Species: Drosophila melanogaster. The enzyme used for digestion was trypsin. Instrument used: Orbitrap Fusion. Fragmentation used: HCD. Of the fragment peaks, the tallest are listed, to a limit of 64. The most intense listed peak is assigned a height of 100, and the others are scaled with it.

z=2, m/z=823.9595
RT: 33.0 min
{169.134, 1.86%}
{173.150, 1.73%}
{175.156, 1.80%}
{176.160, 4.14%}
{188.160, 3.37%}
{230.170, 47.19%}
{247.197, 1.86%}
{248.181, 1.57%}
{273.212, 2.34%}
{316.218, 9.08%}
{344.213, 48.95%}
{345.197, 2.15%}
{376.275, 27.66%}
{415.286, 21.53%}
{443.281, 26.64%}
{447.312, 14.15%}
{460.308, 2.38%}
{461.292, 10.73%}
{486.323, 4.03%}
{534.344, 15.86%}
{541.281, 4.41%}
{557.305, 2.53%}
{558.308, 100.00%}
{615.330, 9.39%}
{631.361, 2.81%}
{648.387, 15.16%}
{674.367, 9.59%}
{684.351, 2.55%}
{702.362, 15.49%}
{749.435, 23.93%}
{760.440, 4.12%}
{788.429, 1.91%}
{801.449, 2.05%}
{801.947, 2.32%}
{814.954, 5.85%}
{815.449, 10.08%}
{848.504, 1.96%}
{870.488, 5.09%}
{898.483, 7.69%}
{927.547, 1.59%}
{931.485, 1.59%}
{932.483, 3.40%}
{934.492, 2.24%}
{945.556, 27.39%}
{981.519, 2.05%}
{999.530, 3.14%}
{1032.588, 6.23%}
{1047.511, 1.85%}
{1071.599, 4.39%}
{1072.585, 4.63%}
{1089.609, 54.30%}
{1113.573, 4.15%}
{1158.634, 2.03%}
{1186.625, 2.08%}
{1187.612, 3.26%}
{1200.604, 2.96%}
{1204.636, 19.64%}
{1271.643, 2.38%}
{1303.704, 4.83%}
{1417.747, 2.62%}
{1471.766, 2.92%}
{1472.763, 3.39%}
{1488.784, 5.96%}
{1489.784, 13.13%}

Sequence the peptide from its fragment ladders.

The neutral mass of the precursor (m/z 823.9595, 2+) is 1645.904 Da.

y fragments, read from the C-terminus, starting with one water and one proton (19.018):
y1 376.275: +357.257 = K(+229.16)
y2 447.312: +71.037 = A
y3 534.344: +87.032 = S
y4 648.387: +114.043 = N
y5 749.435: +101.048 = T
y6 848.504: +99.069 = V
y7 945.556: +97.052 = P
y8 1032.588: +87.032 = S
y9 1089.609: +57.021 = G
y10 1204.636: +115.027 = D
y11 1303.704: +99.068 = V
How far from the last y ion to MH+? 343.21 = N with the terminal +229.16

b ladder from the N-terminus, baseline proton = 1.007:
b1 344.213: +343.206 = N with the terminal +229.16
b2 443.281: +99.068 = V
b3 558.308: +115.027 = D
b4 615.330: +57.022 = G
b5 702.362: +87.032 = S
b7 898.483: +196.121 = a gap, perhaps P + V
b8 999.530: +101.047 = T
b9 1113.573: +114.043 = N
b10 1200.604: +87.031 = S
b11 1271.643: +71.039 = A
Mass difference, last b ion to MH+ minus H2O: 357.26 = K(+229.16)

So the match is [TMT6plex]-NVDGSPVTNSAK[TMT6plex], and its mass works out to 1645.904 Da.

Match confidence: 0.99
Assigned peaks: cleaved tag (230.170); a1 (316.218); b1 (344.213); y1 (376.275); a2 (415.286); b2 (443.281); y2 (447.312); y3 (534.344); b3-NH3 (541.281); b3 (558.308); b4 (615.330); y4-NH3 (631.361); y4 (648.387); a5 (674.367); b5-H2O (684.351); b5 (702.362); y5 (749.435); parent-H2O++ (814.954); parent-NH3++ (815.449); y6 (848.504); a7 (870.488); b7 (898.483); y7-H2O (927.547); y7 (945.556); b8-H2O (981.519); b8 (999.530); y8 (1032.588); y9-H2O (1071.599); y9-NH3 (1072.585); y9 (1089.609); b9 (1113.573); y10-H2O (1186.625); y10-NH3 (1187.612); b10 (1200.604); y10 (1204.636); b11 (1271.643); y11 (1303.704)